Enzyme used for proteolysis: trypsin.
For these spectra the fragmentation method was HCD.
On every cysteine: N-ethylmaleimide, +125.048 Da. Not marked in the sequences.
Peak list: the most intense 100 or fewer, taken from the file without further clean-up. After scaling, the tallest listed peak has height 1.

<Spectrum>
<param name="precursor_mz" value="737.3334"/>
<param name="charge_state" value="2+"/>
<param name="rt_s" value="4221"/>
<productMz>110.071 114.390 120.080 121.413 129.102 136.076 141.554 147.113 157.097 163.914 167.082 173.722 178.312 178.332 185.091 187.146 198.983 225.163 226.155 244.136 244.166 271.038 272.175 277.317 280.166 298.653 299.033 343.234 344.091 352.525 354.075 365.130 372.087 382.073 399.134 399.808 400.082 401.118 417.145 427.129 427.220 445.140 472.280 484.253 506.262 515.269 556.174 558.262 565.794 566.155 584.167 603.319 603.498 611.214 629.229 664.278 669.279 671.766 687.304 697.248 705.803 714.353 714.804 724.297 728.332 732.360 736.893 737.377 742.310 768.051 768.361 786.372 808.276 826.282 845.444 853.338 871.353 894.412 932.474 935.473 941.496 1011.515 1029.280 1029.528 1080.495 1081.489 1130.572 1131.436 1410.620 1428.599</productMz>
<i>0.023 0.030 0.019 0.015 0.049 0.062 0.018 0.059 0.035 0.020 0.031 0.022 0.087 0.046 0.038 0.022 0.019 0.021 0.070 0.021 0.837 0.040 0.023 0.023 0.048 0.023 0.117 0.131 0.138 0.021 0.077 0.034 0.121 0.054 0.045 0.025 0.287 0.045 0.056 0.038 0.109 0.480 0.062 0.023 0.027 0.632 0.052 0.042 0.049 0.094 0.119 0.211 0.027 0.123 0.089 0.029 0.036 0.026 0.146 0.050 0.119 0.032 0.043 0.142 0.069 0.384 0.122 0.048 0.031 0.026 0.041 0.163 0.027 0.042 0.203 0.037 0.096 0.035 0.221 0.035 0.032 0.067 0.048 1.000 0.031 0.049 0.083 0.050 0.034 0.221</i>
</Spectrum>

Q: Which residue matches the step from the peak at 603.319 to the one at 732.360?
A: Observed difference: 129.041. Matching residue: glutamate (E). Residue mass: 129.043.

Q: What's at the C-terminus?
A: K, lysine.

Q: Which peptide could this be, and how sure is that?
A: CDTPSLEMEVPK
Estimated confidence: almost certain, 99%
Alternatives: none found

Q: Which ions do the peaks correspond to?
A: 129.102 y1-H2O, 147.113 y1, 157.097 internal PS-CO, 167.082 internal PS-H2O, 185.091 internal PS, 226.155 y2-H2O, 244.166 y2, 343.234 y3, 344.091 b2, 417.145 a3, 427.129 b3-H2O, 427.220 internal PSLE, 445.140 b3, 472.280 y4, 506.262 y9-H2O(2+), 515.269 y9(2+), 558.262 internal PSLEM, 565.794 y10(2+), 603.319 y5, 611.214 b5-H2O, 629.229 b5, 687.304 internal PSLEME, 714.353 y6-H2O, 724.297 b6-H2O, 728.332 precursor-H2O(2+), 732.360 y6, 742.310 b6, 845.444 y7, 853.338 b7-H2O, 871.353 b7, 932.474 y8, 1011.515 y9-H2O, 1029.528 y9, 1130.572 y10, 1131.436 b9

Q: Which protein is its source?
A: Pyruvate dehydrogenase E1 component subunit alpha (Rt10032_c17g5882, A0A511KPJ6, Rhodotorula toruloides), residues 57 to 68; number of other genes with the same peptide: 3.